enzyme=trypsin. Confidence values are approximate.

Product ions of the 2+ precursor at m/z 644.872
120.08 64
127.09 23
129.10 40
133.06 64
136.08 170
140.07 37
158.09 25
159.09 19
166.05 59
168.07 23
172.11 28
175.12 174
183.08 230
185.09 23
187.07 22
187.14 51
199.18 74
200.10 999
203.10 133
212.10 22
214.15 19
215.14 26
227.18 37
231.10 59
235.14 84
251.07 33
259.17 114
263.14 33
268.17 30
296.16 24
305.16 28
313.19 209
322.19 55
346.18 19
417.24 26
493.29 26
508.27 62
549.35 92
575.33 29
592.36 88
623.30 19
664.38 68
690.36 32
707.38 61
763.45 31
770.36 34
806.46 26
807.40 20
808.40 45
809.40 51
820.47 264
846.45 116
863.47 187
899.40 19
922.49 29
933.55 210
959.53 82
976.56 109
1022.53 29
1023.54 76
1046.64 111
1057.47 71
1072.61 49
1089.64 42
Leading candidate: AQILGVDVK(+43.01)FR
Estimated probability: 90%
Modified residues: carbamylation on K9; Chemical formula: C58H97N17O16; Bond coverage: 9 of 10; Protein match: Bifunctional 3'-phosphoadenosine 5'-phosphosulfate synthase (PTSG_04127, F2U6N6); Position in protein: 22-32; Precursor neutral mass: 1287.729 Da
Explained peaks: 175.12 = y(1), 322.19 = y(2), 493.29 = y(3), 592.36 = y(4), 707.38 = y(5), 806.46 = y(6), 863.47 = y(7), 976.56 = y(8), 1089.64 = y(9), 200.10 = b(2), 313.19 = b(3), 158.09 = y(1)-NH3, 305.16 = y(2)-NH3, 575.33 = y(4)-NH3, 690.36 = y(5)-NH3, 846.45 = y(7)-NH3, 959.53 = y(8)-NH3, 1072.61 = y(9)-NH3, 183.08 = b(2)-NH3, 296.16 = b(3)-NH3, 172.11 = a(2), 199.18 = int IL-CO, 227.18 = int IL, 120.08 = Imm-F